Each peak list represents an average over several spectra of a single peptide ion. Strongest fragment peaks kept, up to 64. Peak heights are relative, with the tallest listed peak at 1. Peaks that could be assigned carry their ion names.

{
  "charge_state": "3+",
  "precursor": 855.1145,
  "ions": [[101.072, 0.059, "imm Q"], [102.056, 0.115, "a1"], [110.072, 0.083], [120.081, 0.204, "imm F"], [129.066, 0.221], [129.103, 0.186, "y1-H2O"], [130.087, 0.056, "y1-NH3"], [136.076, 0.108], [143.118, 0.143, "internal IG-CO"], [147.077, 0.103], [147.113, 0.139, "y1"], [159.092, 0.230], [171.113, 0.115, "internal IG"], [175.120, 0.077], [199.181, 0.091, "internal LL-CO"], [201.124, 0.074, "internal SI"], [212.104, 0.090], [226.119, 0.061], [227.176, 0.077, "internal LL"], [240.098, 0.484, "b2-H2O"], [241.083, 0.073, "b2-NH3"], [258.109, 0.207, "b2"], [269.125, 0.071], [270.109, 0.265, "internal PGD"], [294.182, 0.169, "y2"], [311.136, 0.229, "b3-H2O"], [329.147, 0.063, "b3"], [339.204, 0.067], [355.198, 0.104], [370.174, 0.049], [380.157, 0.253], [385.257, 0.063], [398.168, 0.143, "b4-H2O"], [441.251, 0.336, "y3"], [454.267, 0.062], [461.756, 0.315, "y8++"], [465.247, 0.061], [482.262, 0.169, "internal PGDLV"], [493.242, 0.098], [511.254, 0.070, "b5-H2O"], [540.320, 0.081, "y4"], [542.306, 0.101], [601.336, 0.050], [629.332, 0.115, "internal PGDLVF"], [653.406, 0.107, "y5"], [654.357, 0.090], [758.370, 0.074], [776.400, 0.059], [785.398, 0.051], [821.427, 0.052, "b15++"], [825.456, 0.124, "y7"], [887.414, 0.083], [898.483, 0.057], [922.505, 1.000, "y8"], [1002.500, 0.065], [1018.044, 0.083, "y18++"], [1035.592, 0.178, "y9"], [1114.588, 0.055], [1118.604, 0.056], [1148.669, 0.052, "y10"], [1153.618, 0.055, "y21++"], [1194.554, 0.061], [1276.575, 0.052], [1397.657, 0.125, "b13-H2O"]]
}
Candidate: EQASIGTQIDKDELLPGDLVFFK
Confidence: near certain, 99%
Also possible: none in contention
Chemical formula: C116H183N27O38
Calculated mass: 2562.3217 Da
Matched intensity: 68%

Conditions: Biological source: Escherichia coli. Which fragmentation method? HCD.